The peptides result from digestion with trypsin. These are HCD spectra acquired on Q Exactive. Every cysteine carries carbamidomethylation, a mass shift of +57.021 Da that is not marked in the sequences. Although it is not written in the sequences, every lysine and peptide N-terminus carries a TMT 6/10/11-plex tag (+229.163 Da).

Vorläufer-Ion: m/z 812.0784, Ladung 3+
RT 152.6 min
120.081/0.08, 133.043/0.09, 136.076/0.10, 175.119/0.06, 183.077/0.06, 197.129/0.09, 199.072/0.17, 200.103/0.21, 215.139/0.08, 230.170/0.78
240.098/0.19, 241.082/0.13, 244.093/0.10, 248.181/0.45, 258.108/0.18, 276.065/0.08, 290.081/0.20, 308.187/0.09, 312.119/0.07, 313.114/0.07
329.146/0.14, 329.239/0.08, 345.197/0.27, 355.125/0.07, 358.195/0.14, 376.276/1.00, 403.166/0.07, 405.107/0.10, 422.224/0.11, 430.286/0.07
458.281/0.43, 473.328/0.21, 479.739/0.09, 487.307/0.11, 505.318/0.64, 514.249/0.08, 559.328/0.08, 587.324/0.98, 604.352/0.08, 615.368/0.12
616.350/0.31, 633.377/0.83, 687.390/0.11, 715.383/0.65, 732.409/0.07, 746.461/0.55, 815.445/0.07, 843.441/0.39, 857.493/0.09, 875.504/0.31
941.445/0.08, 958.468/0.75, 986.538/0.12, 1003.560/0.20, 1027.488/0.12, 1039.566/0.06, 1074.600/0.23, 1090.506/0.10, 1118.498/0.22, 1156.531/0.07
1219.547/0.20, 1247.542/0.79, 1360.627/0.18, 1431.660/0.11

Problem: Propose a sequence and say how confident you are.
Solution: DLEQQDCEIAQEIQEK
Certainty: high

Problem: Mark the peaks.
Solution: 133.04 [imm. C(cam)]; 200.10 [int(AQ)]; 230.17 [whole tag]; 240.10 [int(EQ-H2O)]; 244.09 [int(QD)]; 258.11 [int(EQ)]; 276.07 [int(DC)]; 290.08 [int(CE)]; 308.19 [y3-H2O++]; 329.15 [int(AQE)]; 345.20 [b1]; 376.28 [y1]; 403.17 [int(CEI)]; 405.11 [int(DCE)]; 430.29 [a2]; 458.28 [b2]; 487.31 [y2-H2O]; 505.32 [y2]; 559.33 [a3]; 587.32 [b3]; 615.37 [y3-H2O]; 616.35 [y3-NH3]; 633.38 [y3]; 687.39 [a4]; 715.38 [b4]; 746.46 [y4]; 815.45 [a5]; 843.44 [b5]; 857.49 [y5-H2O]; 875.50 [y5]; 941.45 [b6-NH3]; 958.47 [b6]; 986.54 [y6-NH3]; 1003.56 [y6]; 1074.60 [y7]; 1090.51 [a7]; 1118.50 [b7]; 1219.55 [a8]; 1247.54 [b8]; 1360.63 [b9]; 1431.66 [b10]

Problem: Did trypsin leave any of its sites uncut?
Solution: Missed cleavages: none.

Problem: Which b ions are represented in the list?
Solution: b1, b2, b3, b4, b5, b6, b7, b8, b9 and b10.

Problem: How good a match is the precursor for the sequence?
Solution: Computed m/z 812.0772, giving +1.4 ppm error.

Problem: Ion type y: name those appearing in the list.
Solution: y1, y2, y3, y4, y5, y6 and y7.